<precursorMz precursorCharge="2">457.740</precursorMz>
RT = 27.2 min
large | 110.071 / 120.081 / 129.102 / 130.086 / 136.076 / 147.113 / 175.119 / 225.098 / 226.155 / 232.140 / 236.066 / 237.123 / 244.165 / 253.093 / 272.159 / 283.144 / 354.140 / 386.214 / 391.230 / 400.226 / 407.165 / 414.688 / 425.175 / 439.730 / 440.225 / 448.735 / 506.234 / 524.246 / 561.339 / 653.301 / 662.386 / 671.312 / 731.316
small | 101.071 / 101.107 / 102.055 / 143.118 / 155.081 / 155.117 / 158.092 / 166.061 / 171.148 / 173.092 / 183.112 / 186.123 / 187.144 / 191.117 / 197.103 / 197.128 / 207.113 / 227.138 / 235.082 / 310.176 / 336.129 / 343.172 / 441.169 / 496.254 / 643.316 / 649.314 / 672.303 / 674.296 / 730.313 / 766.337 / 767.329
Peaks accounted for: 101.107 -> imm(K) | 110.071 -> imm(H) | 120.081 -> imm(F) | 129.102 -> y1-H2O | 130.086 -> y1-NH3 | 147.113 -> y1 | 155.081 -> TA-H2O internal | 173.092 -> TA internal | 225.098 -> a2 | 226.155 -> y2-H2O | 227.138 -> y2-NH3 | 235.082 -> b2-H2O | 244.165 -> y2 | 253.093 -> b2 | 272.159 -> TAV internal | 336.129 -> b3-H2O | 354.140 -> b3 | 391.230 -> y3 | 400.226 -> y7++ | 407.165 -> b4-H2O | 425.175 -> b4 | 448.735 -> precursor-H2O++ | 496.254 -> a5 | 506.234 -> b5-H2O | 524.246 -> b5 | 561.339 -> y5 | 643.316 -> a6 | 653.301 -> b6-H2O | 662.386 -> y6 | 671.312 -> b6
What it could be: {"DHTAVFPK": "99%"}
Modifications: none | Molecular formula: C42H63N11O12 | Calculated mass: 913.4658 Da | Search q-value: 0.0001 | Residues whose order the peaks leave open: none

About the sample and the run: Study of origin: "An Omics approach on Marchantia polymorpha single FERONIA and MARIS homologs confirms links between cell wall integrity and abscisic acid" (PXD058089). The sample is from Marchantia polymorpha. Cleaved with trypsin. Spectra from Q Exactive Plus, fragmentation method HCD.